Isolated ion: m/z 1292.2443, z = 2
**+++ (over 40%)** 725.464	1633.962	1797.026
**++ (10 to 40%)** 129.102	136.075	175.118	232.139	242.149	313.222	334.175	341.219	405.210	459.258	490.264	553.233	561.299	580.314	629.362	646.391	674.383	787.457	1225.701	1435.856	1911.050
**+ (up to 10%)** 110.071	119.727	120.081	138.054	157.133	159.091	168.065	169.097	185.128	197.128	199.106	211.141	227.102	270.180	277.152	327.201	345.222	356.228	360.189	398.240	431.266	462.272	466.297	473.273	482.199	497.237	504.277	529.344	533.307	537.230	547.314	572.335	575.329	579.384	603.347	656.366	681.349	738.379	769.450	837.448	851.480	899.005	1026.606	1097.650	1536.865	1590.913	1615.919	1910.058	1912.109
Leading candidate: AIGVLGYIYPTPIQASTIPVALLGR 90%
Modifications: none; Calculated monoisotopic mass: 2582.4836 Da; Mass error: -3.7 ppm; Cleavages seen: 13 of 24; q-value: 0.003; From protein: RNA helicase (Rs1, Q7JQN4); Protein's organism: Drosophila melanogaster; Residues the ladder does not order: A1-I2, L5-Y7, P10-T11, P12-Q14, A15-I18, P19-V20, A21-L22
Matched peaks: 1633.962 y16, 725.464 y7, 1797.026 y17, 674.383 b7, 1435.856 y14, 341.219 b4, 334.175 int LGY, 136.075 imm. Y, 646.391 a7, 232.139 y2, 313.222 a4, 242.149 b3, 175.118 y1, 270.180 int IGV, 899.005 y17(2+), 497.237 int GYIY, 185.128 b2, 345.222 y3, 157.133 a2, 769.450 b8-H2O, 1097.650 y11, 529.344 y5, 197.128 int PV, 656.366 b7-H2O, 327.201 int GVLG, 199.106 int PT, 277.152 int YI

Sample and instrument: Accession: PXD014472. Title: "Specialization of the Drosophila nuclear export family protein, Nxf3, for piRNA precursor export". The biological source of the sample is Drosophila melanogaster. Digestion of the proteins employed trypsin. How were the spectra acquired? On Q Exactive HF, using HCD.